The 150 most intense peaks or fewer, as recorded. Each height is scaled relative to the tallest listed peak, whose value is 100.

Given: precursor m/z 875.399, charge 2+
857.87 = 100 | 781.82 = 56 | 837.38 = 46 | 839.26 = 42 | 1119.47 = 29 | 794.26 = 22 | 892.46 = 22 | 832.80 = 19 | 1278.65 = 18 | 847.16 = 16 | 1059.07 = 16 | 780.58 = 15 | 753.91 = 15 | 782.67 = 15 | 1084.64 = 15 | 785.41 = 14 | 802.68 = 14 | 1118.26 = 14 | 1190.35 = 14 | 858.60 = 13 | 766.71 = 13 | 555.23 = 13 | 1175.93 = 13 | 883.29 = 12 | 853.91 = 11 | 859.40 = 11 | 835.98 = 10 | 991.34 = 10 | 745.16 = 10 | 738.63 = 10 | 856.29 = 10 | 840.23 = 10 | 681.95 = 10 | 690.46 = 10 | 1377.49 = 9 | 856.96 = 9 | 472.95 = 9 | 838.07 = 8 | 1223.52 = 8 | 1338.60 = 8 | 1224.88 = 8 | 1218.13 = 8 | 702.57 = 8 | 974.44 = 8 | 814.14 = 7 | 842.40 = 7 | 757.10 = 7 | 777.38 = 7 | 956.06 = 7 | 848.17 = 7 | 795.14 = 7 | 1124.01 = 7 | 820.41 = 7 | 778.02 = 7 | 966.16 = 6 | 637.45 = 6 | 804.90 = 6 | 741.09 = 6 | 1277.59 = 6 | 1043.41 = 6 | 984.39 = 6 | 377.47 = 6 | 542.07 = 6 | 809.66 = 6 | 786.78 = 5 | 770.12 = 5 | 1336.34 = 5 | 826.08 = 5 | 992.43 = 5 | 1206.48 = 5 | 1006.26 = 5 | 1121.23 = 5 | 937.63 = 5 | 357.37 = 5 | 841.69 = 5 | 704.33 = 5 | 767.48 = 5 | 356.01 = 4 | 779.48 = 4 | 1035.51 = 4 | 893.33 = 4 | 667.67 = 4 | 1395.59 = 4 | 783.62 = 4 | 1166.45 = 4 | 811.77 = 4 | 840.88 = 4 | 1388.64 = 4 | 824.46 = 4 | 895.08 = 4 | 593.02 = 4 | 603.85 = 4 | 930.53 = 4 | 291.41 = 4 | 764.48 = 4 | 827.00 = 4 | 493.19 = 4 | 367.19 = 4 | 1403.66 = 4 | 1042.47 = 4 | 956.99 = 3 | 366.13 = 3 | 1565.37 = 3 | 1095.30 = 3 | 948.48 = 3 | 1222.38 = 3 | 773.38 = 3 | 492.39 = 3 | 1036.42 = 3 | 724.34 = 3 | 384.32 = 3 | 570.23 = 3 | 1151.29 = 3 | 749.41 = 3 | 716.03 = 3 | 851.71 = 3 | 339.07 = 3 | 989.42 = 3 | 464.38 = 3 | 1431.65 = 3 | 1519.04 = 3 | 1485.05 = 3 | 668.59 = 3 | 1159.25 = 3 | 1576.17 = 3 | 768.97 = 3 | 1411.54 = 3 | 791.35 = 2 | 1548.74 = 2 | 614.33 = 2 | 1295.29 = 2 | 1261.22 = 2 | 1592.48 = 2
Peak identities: y4 at 492.39, y6 +PT at 690.46, y7 +S at 777.38, y8 +D at 892.46, y9 +V at 991.34, y10 +Q at 1119.47, y11 +A at 1190.35, y12 +S at 1277.59, y15 2+ +TGA at 753.91, b5 at 472.95, b9 at 858.60, y9-NH3 at 974.44, y14-NH3 at 1388.64, b7-NH3 at 614.33, b11-H2O at 1042.47, b11-NH3 at 1043.41, y8 isotope at 893.33, y9 isotope at 992.43
Suggested sequence: ENTGASAQVDSPTDTTR, 99%
Explained intensity: 15%
Bond coverage: 9 of 16
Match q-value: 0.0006
From protein: Uncharacterized protein (KP509_34G055000, A0A8T2QK62)
Protein positions: 8237-8253
Taxon: Ceratopteris richardii
Neutral mass: 1748.783 Da
Order not shown by the fragments: E1-N2, T3-A5, P12-T13, D14-R17

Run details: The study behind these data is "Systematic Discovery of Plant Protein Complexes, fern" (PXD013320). Species sampled: Ceratopteris richardii. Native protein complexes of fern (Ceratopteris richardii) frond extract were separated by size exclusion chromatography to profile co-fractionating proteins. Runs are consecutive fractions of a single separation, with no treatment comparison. Sample conditions: run type: fraction series; material: frond extract; extract: native extract, size exclusion chromatography. The proteins underwent trypsin digestion. The instrument in this experiment was Orbitrap Fusion. Fragment masses are of low resolution, good to about 0.5 m/z.